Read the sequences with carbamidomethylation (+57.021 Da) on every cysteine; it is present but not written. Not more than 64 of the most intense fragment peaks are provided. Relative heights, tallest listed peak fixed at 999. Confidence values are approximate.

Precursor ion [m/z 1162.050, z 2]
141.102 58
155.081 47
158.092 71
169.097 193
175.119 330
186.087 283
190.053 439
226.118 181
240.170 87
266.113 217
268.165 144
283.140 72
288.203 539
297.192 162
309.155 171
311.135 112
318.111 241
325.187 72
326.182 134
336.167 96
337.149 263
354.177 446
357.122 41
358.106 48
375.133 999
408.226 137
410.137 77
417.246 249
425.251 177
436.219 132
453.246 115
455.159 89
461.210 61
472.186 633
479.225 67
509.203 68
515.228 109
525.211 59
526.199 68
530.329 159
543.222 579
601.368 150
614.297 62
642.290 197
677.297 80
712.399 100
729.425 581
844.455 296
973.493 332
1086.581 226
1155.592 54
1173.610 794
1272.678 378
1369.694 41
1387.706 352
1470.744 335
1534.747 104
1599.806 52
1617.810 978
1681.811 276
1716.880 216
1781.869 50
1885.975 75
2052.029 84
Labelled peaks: 175.119 is y1 +R | 288.203 is y2 +L | 417.246 is y3 +E | 530.329 is y4 +L | 601.368 is y5 +A | 729.425 is y6 +Q | 844.455 is y7 +D | 973.493 is y8 +E | 1086.581 is y9 +L | 1173.610 is y10 +S | 1272.678 is y11 +V | 1387.706 is y12 +D | 1534.747 is y13 +M[Oxidation] | 1681.811 is y14 +F | 190.053 is b1 +[Acetyl]-M[Oxidation] | 318.111 is b2 +Q | 375.133 is b3 +G | 472.186 is b4 +P | 543.222 is b5 +A | 642.290 is b6 +V | 158.092 is y1-NH3 | 712.399 is y6-NH3 | 1155.592 is y10-H2O | 1369.694 is y12-H2O | 1470.744 is y13-CH4SO | 1617.810 is y14-CH4SO | 1716.880 is y15-CH4SO | 311.135 is b3-CH4SO | 357.122 is b3-H2O | 358.106 is b3-NH3 | 455.159 is b4-NH3 | 479.225 is b5-CH4SO | 525.211 is b5-H2O | 526.199 is b5-NH3 | 515.228 is a5 | 614.297 is a6 | 141.102 is int PA-CO | 155.081 is int GP | 169.097 is int PA | 186.087 is int QG | 226.118 is int GPA | 268.165 is int PAV | 283.140 is int QGP | 325.187 is int GPAV | 354.177 is int QGPA | 410.137 is int FM[Oxidation]D | 509.203 is int VFM[Oxidation]D | 677.297 is int PAVFM[Oxidation]D
Interpretation: [Acetyl]-M[Oxidation]QGPAVFM[Oxidation]DVSLEDQALELR
Conf.: high, 99%
Alternative assignments: nothing close
Modified residues: acetylation on the N-terminus, oxidation on M1 and oxidation on M8
Calculated mass: 2322.0872 Da
Backbone bonds with an ion: 19 of 19
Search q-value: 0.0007
Neutral mass: 2322.085 Da

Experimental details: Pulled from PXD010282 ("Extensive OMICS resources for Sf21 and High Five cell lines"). Species in the dataset: Spodoptera frugiperda and Trichoplusia ni. The sample: strain: Sf21; material: cells; extract: tryptic peptides, high pH reversed-phase prefractionated; method: MaxQuant Andromeda peak list, HCD FTMS. The protein sample was treated with trypsin for digestion. Peaks come from MaxQuant's processed lists, in which most multiply charged fragments are given as 1+.